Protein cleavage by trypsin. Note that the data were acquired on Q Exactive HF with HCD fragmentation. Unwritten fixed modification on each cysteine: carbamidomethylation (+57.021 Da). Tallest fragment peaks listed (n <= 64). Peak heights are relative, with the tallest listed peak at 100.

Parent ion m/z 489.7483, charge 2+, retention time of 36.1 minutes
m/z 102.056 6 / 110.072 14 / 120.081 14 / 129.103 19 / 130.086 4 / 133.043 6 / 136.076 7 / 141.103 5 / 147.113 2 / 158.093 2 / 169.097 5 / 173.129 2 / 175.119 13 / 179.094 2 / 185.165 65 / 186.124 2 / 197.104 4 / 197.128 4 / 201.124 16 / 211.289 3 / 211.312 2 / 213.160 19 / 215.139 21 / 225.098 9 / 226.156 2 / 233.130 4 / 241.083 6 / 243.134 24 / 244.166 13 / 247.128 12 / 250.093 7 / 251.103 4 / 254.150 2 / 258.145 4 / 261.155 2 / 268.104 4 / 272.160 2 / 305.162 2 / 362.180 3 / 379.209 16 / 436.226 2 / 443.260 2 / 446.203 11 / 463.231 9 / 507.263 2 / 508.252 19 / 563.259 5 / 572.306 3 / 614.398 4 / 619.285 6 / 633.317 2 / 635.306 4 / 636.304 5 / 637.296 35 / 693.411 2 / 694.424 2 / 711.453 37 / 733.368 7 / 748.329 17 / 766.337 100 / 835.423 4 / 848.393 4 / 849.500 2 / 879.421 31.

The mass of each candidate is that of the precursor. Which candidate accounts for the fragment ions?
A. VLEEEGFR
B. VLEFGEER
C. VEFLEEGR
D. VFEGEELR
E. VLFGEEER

A fits best. Compare the matched b and y ions: 7 for A, 5 for B, 2 for C, 2 for D and 4 for E.

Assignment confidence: 99%
Peak labels: 175.12 y(1), 379.21 y(3), 508.25 y(4), 637.30 y(5), 766.34 y(6), 879.42 y(7), 213.16 b(2), 158.09 y(1)-NH3, 305.16 y(2)-NH3, 362.18 y(3)-NH3, 619.29 y(5)-H2O, 748.33 y(6)-H2O, 185.17 a(2), 215.14 internal-LE-CO, 243.13 internal-LE, 102.06 immonium E, 120.08 immonium F